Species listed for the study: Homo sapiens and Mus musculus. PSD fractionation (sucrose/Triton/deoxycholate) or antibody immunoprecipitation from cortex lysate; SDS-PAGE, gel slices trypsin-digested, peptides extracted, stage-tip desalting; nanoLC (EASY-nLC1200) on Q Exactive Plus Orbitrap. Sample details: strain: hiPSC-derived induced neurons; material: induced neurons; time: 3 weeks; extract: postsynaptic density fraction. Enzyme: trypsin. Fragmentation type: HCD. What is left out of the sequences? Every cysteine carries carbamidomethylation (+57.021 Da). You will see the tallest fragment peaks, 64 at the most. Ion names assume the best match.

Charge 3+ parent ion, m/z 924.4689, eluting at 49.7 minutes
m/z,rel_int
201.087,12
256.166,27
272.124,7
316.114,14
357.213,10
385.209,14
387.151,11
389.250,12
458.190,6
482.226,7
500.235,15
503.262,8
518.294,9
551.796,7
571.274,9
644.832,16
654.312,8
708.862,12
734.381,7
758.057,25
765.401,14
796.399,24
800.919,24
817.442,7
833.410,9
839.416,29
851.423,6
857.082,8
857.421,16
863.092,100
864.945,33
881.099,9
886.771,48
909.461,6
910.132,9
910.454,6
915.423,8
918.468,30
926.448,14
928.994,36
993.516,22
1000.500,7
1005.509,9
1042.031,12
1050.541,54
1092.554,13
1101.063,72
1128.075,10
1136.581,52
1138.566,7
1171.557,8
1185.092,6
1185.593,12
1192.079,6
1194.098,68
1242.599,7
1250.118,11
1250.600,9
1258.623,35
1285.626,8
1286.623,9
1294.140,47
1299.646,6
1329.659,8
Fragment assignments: 389.250 is y3+ | 518.294 is y4+ | 817.442 is y7+ | 551.796 is y9++ | 644.832 is y11++ | 708.862 is y12++ | 765.401 is y13++ | 800.919 is y14++ | 864.945 is y15++ | 928.994 is y16++ | 993.516 is y17++ | 1050.541 is y18++ | 1101.063 is y19++ | 1136.581 is y20++ | 1194.098 is y21++ | 1258.623 is y22++ | 839.416 is y22+++ | 1294.140 is y23++ | 863.092 is y23+++ | 1329.659 is y24++ | 886.771 is y24+++ | 256.166 is b3+ | 385.209 is b4+ | 500.235 is b5+ | 571.274 is b6+ | 1171.557 is b11+ | 1242.599 is b12+ | 1192.079 is b22++ | 1042.031 is y18-NH3++ | 1092.554 is y19-NH3++ | 1128.075 is y20-NH3++ | 1185.092 is y21-H2O++ | 1185.593 is y21-NH3++ | 1250.118 is y22-NH3++ | 1285.626 is y23-NH3++ | 482.226 is b5-H2O+ | 654.312 is b7-H2O+ | 357.213 is a4+ | 918.468 is parent-H2O+++ | 201.087 is internal AE | 272.124 is internal AAE | 316.114 is internal AED | 387.151 is internal AAED
Ranked matches:
1) LAAEDATNEKQALQGEREGLEETLR 99%
Elemental formula: C114H191N35O45
Precursor error: +4.2 ppm
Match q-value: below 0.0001